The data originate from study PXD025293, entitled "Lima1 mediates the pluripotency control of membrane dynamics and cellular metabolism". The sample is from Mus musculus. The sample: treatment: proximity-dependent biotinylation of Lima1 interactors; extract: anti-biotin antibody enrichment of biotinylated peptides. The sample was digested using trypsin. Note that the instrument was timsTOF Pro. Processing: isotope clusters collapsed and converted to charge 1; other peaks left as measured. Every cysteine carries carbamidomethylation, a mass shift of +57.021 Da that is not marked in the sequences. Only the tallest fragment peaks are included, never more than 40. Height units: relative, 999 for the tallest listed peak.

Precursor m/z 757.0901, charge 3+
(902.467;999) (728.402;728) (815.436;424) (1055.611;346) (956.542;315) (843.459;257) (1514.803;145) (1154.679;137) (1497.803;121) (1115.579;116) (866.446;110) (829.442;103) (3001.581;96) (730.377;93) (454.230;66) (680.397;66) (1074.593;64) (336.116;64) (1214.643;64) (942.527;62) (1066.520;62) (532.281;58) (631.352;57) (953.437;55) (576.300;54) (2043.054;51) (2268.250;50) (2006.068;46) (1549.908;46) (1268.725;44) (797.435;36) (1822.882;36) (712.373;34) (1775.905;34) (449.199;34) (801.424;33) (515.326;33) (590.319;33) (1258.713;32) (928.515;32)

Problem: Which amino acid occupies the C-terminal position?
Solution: Arginine (R)

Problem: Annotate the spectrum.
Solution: 631.352 -> y6, 728.402 -> y7, 815.436 -> y8, 902.467 -> y9, 1115.579 -> y11, 1214.643 -> y12, 680.397 -> b7, 843.459 -> b8, 956.542 -> b9, 1055.611 -> b10, 1154.679 -> b11, 1268.725 -> b12

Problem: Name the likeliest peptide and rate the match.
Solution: {"ILGPLADYLVVNVSSPNTAGLR": "very strong, 99%"}

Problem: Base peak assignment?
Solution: The signal at m/z 902.467 is annotated y9: the last 9 residues (SSPNTAGLR), charge 1+.

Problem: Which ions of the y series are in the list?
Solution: y6, y7, y8, y9, y11 and y12.

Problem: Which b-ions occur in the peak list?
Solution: b7, b8, b9, b10, b11 and b12.